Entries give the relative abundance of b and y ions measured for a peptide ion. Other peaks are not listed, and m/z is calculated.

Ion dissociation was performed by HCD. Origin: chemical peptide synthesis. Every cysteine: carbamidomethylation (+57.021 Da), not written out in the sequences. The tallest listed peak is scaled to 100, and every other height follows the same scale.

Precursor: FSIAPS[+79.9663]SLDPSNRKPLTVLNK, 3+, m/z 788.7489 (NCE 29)
<peaks>
- m/z 1366.82 y 13 ion y12
- m/z 1065.57 y 7 ion y19++
- m/z 1009.03 y 12 ion y18++
- m/z 973.51 y 18 ion y17++
- m/z 841.48 y 12 ion y15++
- m/z 797.97 y 3 ion y14++
- m/z 784.49 y 14 ion y7
- m/z 741.43 y 10 ion y13++
- m/z 683.91 y 100 ion y12++
- m/z 419.23 y 22 ion b4
- m/z 374.24 y 9 ion y3
- m/z 348.19 y 30 ion b3
- m/z 261.16 y 15 ion y2
- m/z 235.11 y 39 ion b2
- m/z 147.11 y 6 ion y1
</peaks>

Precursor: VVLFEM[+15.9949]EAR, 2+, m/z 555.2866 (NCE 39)
<peaks>
- m/z 1010.50 y 3 ion y8
- m/z 911.43 y 33 ion y7
- m/z 798.35 y 45 ion y6
- m/z 651.28 y 40 ion y5
- m/z 522.23 y 20 ion y4
- m/z 399.68 y 5 ion y6++
- m/z 375.20 y 12 ion y3
- m/z 312.23 y 8 ion b3
- m/z 246.16 y 45 ion y2
- m/z 199.14 y 100 ion b2
- m/z 175.12 y 23 ion y1
</peaks>

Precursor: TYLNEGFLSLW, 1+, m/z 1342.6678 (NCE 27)
<peaks>
- m/z 1138.58 y 26 ion b10
- m/z 1078.56 y 9 ion y9
- m/z 1025.49 y 54 ion b9
- m/z 965.47 y 6 ion y8
- m/z 938.46 y 67 ion b8
- m/z 851.43 y 10 ion y7
- m/z 825.38 y 100 ion b7
- m/z 722.39 y 12 ion y6
- m/z 678.31 y 38 ion b6
- m/z 665.37 y 12 ion y5
- m/z 621.29 y 62 ion b5
- m/z 518.30 y 28 ion y4
- m/z 492.25 y 26 ion b4
- m/z 405.21 y 24 ion y3
- m/z 378.20 y 18 ion b3
- m/z 318.18 y 28 ion y2
- m/z 265.12 y 32 ion b2
- m/z 205.10 y 21 ion y1
</peaks>

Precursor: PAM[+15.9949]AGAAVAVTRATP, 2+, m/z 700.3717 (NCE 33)
<peaks>
- m/z 1302.68 y 6 ion y14
- m/z 1284.67 y 2 ion b14
- m/z 1231.65 y 10 ion y13
- m/z 1183.63 y 1 ion b13
- m/z 1084.61 y 60 ion y12
- m/z 1013.57 y 72 ion y11
- m/z 956.55 y 29 ion y10
- m/z 885.52 y 65 ion y9
- m/z 855.44 y 2 ion b10
- m/z 814.48 y 53 ion y8
- m/z 756.37 y 5 ion b9
- m/z 715.41 y 72 ion y7
- m/z 685.33 y 8 ion b8
- m/z 651.85 y 2 ion y14++
- m/z 644.37 y 21 ion y6
- m/z 642.84 y 31 ion b14++
- m/z 592.32 y 10 ion b13++
- m/z 586.27 y 24 ion b7
- m/z 556.80 y 7 ion b12++
- m/z 545.30 y 19 ion y5
- m/z 515.23 y 25 ion b6
- m/z 444.26 y 6 ion y4
- m/z 444.19 y 15 ion b5
- m/z 387.17 y 35 ion b4
- m/z 316.13 y 100 ion b3
- m/z 217.12 y 7 ion y2
- m/z 169.10 y 47 ion b2
- m/z 116.07 y 13 ion y1
</peaks>

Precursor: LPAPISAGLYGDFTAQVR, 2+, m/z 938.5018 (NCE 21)
<peaks>
- m/z 1665.86 y 10 ion y16
- m/z 1594.82 y 16 ion y15
- m/z 1384.69 y 19 ion y13
- m/z 1297.65 y 14 ion y12
- m/z 1226.62 y 20 ion y11
- m/z 1155.60 y 14 ion b12
- m/z 1056.51 y 25 ion y9
- m/z 983.56 y 10 ion b10
- m/z 893.45 y 23 ion y8
- m/z 881.96 y 43 ion y17++
- m/z 833.43 y 34 ion y16++
- m/z 820.49 y 14 ion b9
- m/z 797.91 y 100 ion y15++
- m/z 721.40 y 23 ion y6
- m/z 650.39 y 15 ion b7
- m/z 579.35 y 10 ion b6
- m/z 492.32 y 14 ion b5
- m/z 282.18 y 16 ion b3
- m/z 211.14 y 10 ion b2
</peaks>

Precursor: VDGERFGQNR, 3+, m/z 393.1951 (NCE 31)
<peaks>
- m/z 621.31 y 12 ion y5
- m/z 539.75 y 72 ion y9++
- m/z 482.24 y 100 ion y8++
- m/z 474.24 y 12 ion y4
- m/z 453.73 y 2 ion y7++
- m/z 417.22 y 1 ion y3
- m/z 389.21 y 9 ion y6++
- m/z 289.16 y 2 ion y2
- m/z 215.10 y 3 ion b2
- m/z 175.12 y 7 ion y1
</peaks>

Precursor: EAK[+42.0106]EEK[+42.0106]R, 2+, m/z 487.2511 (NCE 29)
<peaks>
- m/z 773.42 y 22 ion y5
- m/z 603.31 y 100 ion y4
- m/z 474.27 y 55 ion y3
- m/z 422.73 y 6 ion y6++
- m/z 387.21 y 40 ion y5++
- m/z 371.19 y 12 ion b3
- m/z 345.22 y 26 ion y2
- m/z 201.09 y 1 ion b2
- m/z 175.12 y 28 ion y1
</peaks>